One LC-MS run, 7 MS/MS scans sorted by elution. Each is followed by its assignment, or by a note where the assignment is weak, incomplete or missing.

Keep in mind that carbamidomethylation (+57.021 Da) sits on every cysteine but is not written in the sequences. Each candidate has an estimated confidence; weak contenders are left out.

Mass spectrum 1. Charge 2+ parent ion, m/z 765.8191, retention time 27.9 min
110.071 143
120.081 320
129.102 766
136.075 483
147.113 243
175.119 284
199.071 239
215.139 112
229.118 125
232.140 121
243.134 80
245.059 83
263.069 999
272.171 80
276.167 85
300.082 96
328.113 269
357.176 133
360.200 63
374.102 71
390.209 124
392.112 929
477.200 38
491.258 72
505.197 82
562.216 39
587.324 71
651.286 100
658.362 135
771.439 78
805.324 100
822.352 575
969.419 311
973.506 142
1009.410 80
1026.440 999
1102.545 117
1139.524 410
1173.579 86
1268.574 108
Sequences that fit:
* M[+15.9949]DELGFGNCTNTR 0.99
Ions assigned:
175.119 → y1
276.167 → y2
390.209 → y3
491.258 → y4
651.286 → y5
822.352 → y7
969.419 → y8
1026.440 → y9
1139.524 → y10
1268.574 → y11
263.069 → b2
392.112 → b3
505.197 → b4
562.216 → b5
805.324 → y7-NH3
1009.410 → y9-NH3
199.071 → b2-CH4SO
245.059 → b2-H2O
328.113 → b3-CH4SO
374.102 → b3-H2O
477.200 → a4
215.139 → EL-CO internal
243.134 → EL internal
120.081 → imm F

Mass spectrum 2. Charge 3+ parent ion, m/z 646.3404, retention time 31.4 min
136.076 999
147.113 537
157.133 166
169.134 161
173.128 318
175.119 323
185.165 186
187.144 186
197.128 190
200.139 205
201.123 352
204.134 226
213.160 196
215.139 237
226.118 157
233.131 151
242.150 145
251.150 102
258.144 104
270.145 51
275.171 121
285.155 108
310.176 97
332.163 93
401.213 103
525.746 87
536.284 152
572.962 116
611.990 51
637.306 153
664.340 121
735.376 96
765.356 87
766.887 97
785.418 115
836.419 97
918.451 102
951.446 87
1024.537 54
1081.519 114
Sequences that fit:
* M[+15.9949]LAHLLKYDTAQGGFAGK 0.98
Ions assigned:
147.113 → y1
204.134 → y2
275.171 → y3
536.284 → y6
664.340 → y7
735.376 → y8
836.419 → y9
951.446 → y10
332.163 → b3
258.144 → y3-NH3
197.128 → b2-CH4SO
233.131 → a2
136.076 → imm Y

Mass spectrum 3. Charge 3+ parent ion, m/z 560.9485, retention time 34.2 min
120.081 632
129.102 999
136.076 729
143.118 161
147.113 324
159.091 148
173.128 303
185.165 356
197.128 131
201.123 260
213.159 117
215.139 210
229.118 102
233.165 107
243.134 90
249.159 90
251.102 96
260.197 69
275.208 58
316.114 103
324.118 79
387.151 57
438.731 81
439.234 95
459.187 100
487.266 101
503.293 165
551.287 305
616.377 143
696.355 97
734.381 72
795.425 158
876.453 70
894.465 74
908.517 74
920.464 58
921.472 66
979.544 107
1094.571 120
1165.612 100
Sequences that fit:
* VTDAEADALVEEYKK 0.99
Ions assigned:
147.113 → y1
275.208 → y2
696.355 → y5
795.425 → y6
979.544 → y8
1094.571 → y9
1165.612 → y10
201.123 → b2
129.102 → y1-H2O
173.128 → a2
316.114 → DAE internal
387.151 → DAEA internal
136.076 → imm Y

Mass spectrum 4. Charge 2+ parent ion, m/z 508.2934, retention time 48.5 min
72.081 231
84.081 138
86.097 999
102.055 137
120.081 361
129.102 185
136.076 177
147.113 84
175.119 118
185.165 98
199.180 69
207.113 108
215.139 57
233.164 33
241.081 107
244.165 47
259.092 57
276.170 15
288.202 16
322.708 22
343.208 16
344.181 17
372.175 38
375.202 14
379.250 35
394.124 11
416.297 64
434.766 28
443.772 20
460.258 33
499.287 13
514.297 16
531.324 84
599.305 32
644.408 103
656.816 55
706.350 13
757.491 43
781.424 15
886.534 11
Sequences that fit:
* EELLDKIR 0.50
* EELIDKIR 0.50
Ions assigned, assuming the first:
175.119 → y1
288.202 → y2
416.297 → y3
531.324 → y4
644.408 → y5
322.708 → y5^2
757.491 → y6
379.250 → y6^2
886.534 → y7
443.772 → y7^2
259.092 → b2
372.175 → b3
514.297 → y4-NH3
434.766 → y7-H2O^2
241.081 → b2-H2O
102.055 → a1
344.181 → a3
499.287 → p-H2O^2
84.081 → imm K-NH3
86.097 → imm L/I

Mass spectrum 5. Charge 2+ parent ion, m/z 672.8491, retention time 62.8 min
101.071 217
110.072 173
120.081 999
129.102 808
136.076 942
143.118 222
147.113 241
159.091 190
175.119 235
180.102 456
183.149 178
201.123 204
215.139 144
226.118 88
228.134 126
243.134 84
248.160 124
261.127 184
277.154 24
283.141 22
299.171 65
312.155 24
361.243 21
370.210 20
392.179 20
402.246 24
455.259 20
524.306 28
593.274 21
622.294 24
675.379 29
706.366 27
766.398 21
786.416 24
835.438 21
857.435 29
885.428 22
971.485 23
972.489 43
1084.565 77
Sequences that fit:
* IM[+15.9949]LNAFDYLTK 0.99
Ions assigned:
147.113 → y1
248.160 → y2
361.243 → y3
524.306 → y4
857.435 → y7
971.485 → y8
1084.565 → y9
261.127 → b2
706.366 → b6
129.102 → y1-H2O
215.139 → LT internal
228.134 → LN internal
277.154 → YL internal
299.171 → LNA internal
392.179 → DYL internal
120.081 → imm F
136.076 → imm Y

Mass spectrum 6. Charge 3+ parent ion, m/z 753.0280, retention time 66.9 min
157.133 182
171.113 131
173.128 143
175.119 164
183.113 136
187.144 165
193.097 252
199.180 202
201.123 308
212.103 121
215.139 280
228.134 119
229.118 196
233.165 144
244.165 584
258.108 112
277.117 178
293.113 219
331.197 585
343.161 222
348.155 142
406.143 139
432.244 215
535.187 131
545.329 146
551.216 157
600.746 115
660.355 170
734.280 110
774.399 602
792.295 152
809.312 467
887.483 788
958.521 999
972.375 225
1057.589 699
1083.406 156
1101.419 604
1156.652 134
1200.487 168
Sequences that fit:
* QM[+15.9949]FEAEGYEVVAINDLTSPK 0.99
Ions assigned:
244.165 → y2
331.197 → y3
432.244 → y4
545.329 → y5
660.355 → y6
774.399 → y7
887.483 → y8
958.521 → y9
1057.589 → y10
1156.652 → y11
809.312 → b7
972.375 → b8
1101.419 → b9
1200.487 → b10
212.103 → b2-CH4SO
406.143 → b3-NH3
535.187 → b4-NH3
734.280 → b6-H2O
1083.406 → b9-H2O
171.113 → VA internal
187.144 → LT-CO internal
201.123 → EV-CO internal
215.139 → LT internal
228.134 → IN internal
229.118 → EV internal
258.108 → AEG internal
277.117 → FE internal
293.113 → YE internal
343.161 → IND internal
348.155 → FEA internal

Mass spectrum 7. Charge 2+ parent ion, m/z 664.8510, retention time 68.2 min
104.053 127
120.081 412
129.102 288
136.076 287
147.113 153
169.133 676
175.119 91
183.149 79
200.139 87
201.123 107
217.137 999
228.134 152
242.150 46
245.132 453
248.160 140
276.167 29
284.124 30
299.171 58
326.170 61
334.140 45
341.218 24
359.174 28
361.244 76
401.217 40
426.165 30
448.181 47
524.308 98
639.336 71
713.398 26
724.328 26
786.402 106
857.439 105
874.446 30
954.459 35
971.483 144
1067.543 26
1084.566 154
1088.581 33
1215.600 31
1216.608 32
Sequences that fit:
* IMLNAFDYLTK 0.99
Ions assigned:
147.113 → y1
248.160 → y2
361.244 → y3
524.308 → y4
639.336 → y5
786.402 → y6
857.439 → y7
971.483 → y8
1084.566 → y9
1215.600 → y10
245.132 → b2
129.102 → y1-H2O
954.459 → y8-NH3
1067.543 → y9-NH3
217.137 → a2
200.139 → LN-CO internal
228.134 → LN internal
299.171 → LNA internal
334.140 → AFD internal
359.174 → MLN internal
426.165 → FDY internal
448.181 → NAFD internal
104.053 → imm M
120.081 → imm F
136.076 → imm Y
1216.608 → y10 M+1

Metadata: Proteolysis: trypsin. Instrument of acquisition: Q Exactive HF.